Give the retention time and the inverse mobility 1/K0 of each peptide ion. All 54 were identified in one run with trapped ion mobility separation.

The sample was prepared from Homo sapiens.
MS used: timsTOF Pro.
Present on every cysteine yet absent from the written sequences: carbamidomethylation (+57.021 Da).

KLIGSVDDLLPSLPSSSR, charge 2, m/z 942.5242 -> 1/K0 1.164, RT 75.0 min
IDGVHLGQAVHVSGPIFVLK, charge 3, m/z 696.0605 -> 1/K0 0.974, RT 72.2 min
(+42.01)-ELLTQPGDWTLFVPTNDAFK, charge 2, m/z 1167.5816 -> 1/K0 1.250, RT 96.7 min
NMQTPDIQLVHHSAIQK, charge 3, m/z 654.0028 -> 1/K0 0.897, RT 42.9 min
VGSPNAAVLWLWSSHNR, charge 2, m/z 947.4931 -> 1/K0 1.208, RT 73.9 min
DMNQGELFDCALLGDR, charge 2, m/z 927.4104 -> 1/K0 1.118, RT 80.8 min
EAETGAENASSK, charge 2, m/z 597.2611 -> 1/K0 0.867, RT 0.2 min
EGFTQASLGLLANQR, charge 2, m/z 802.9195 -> 1/K0 1.062, RT 67.3 min
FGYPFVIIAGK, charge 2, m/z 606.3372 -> 1/K0 0.937, RT 80.8 min
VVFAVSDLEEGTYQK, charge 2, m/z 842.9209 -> 1/K0 1.092, RT 65.1 min
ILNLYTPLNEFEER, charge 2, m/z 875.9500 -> 1/K0 1.102, RT 84.7 min
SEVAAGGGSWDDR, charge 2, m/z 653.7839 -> 1/K0 0.929, RT 31.1 min
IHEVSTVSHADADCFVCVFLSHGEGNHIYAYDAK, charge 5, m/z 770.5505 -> 1/K0 1.011, RT 69.6 min
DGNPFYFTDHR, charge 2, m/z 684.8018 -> 1/K0 0.970, RT 48.7 min
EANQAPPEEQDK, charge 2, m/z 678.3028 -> 1/K0 0.912, RT 15.5 min
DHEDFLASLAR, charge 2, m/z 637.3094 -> 1/K0 0.952, RT 58.3 min
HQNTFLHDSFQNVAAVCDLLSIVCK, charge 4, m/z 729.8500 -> 1/K0 0.978, RT 97.0 min
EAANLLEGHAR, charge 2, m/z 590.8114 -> 1/K0 0.930, RT 26.9 min
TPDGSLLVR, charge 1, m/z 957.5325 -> 1/K0 1.130, RT 39.1 min
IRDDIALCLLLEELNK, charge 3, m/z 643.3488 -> 1/K0 0.915, RT 97.8 min
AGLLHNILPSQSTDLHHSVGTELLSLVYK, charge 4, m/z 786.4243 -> 1/K0 0.997, RT 86.8 min
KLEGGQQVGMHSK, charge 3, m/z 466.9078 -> 1/K0 0.798, RT 12.2 min
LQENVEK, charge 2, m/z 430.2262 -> 1/K0 0.806, RT 14.3 min
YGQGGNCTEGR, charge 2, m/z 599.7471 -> 1/K0 0.881, RT 7.0 min
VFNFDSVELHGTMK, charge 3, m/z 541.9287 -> 1/K0 0.842, RT 60.3 min
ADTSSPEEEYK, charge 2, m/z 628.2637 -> 1/K0 0.914, RT 21.9 min
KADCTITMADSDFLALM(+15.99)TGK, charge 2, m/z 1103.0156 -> 1/K0 1.269, RT 69.4 min
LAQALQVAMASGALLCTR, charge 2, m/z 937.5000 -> 1/K0 1.167, RT 82.5 min
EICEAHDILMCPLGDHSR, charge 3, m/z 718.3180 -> 1/K0 0.978, RT 53.8 min
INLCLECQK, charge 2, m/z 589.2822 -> 1/K0 0.897, RT 43.5 min
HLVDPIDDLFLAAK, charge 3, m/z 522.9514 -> 1/K0 0.840, RT 86.5 min
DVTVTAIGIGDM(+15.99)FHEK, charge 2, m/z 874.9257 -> 1/K0 1.188, RT 61.5 min
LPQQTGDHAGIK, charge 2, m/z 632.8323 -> 1/K0 0.948, RT 20.3 min
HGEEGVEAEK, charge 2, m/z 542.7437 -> 1/K0 0.846, RT 0.6 min
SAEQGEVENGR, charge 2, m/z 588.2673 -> 1/K0 0.887, RT 11.1 min
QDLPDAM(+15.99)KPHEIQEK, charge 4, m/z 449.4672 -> 1/K0 0.778, RT 27.0 min
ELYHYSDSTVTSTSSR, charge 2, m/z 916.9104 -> 1/K0 1.112, RT 34.2 min
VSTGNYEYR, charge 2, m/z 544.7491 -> 1/K0 0.893, RT 24.8 min
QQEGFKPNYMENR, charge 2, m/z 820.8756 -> 1/K0 1.049, RT 31.3 min
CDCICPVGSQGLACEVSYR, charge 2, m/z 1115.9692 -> 1/K0 1.214, RT 58.4 min
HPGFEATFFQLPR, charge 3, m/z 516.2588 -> 1/K0 0.844, RT 70.3 min
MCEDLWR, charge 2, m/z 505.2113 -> 1/K0 0.840, RT 44.6 min
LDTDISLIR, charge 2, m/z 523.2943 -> 1/K0 0.866, RT 58.4 min
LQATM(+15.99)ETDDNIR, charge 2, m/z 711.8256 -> 1/K0 0.966, RT 28.9 min
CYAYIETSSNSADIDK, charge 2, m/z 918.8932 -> 1/K0 1.122, RT 45.0 min
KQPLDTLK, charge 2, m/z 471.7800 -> 1/K0 0.841, RT 22.6 min
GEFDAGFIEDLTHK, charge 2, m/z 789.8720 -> 1/K0 1.084, RT 72.9 min
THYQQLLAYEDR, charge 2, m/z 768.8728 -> 1/K0 1.032, RT 41.7 min
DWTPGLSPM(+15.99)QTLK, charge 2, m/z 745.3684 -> 1/K0 1.027, RT 58.8 min
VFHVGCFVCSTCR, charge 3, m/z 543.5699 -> 1/K0 0.793, RT 47.0 min
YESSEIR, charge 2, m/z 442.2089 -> 1/K0 0.821, RT 17.2 min
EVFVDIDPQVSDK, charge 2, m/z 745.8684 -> 1/K0 1.037, RT 61.5 min
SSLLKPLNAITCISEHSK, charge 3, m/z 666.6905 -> 1/K0 0.982, RT 59.6 min
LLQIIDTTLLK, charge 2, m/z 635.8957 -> 1/K0 0.956, RT 83.0 min